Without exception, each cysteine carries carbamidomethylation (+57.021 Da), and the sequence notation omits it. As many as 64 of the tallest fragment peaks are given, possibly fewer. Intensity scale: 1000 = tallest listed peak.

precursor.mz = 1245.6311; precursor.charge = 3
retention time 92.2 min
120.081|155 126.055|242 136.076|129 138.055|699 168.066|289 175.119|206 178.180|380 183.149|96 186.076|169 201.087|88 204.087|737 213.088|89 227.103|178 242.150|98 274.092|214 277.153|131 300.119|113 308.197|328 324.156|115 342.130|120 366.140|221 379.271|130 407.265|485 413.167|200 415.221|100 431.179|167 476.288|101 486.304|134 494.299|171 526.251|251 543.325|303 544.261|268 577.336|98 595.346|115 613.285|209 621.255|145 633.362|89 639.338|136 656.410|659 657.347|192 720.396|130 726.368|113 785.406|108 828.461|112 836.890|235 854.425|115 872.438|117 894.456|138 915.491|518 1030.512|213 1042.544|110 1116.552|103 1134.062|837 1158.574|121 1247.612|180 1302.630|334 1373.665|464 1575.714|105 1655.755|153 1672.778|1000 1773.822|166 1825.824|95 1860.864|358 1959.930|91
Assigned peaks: {"y1 +R": 175.119, "y4 +PLT": 486.304, "y5 +G": 543.325, "y6 +L": 656.410, "y8 +GD": 828.461, "y9 +S": 915.491, "y10 +D": 1030.512, "y11 +Q": 1158.574, "y13 +GS": 1302.630, "y14 +A": 1373.665, "y16 +SD": 1575.714, "y17 +P": 1672.778, "y17^2": 836.890, "y18 +T": 1773.822, "y19 +S": 1860.864, "y20 +V": 1959.930, "y23^2 +PPL": 1134.062, "b4": 431.179, "b5 +L": 544.261, "b6 +L": 657.347, "b7 +Q": 785.406, "b8 +S": 872.438, "b10 +IG": 1042.544, "y17-NH3": 1655.755, "b2-H2O": 213.088, "b3-H2O": 342.130, "b4-H2O": 413.167, "b5-H2O": 526.251, "b6-H2O": 639.338, "b8-H2O": 854.425, "internal-EA": 201.087, "internal-PE": 227.103, "internal-LQ": 242.150, "internal-PSD": 300.119, "internal-PPL": 308.197, "internal-PEP": 324.156, "internal-PPLV": 407.265, "internal-TEAL": 415.221, "internal-PPLVS": 494.299, "internal-PPLVST": 595.346, "internal-PEPPLV": 633.362}
Best candidate: ETEALLQSIGISPEPPLVSTPSDAGSQDSGDLGPLTR
Assignment confidence: 99%
Modified residues: none
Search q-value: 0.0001
Observed mass: 3733.871 Da
Stretches of unproven order: E1-A4, I9-G10, I11-E14, P15-L17, S22-D23, G25-S26, G30-D31, P34-T36

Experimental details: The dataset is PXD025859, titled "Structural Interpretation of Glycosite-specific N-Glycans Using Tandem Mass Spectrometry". Recorded for this sample: organism: Mus musculus; material: brain; treatment: hexosaminidase. The protein sample was treated with trypsin for digestion. The spectra come from Orbitrap Fusion Lumos, and fragmentation was by HCD.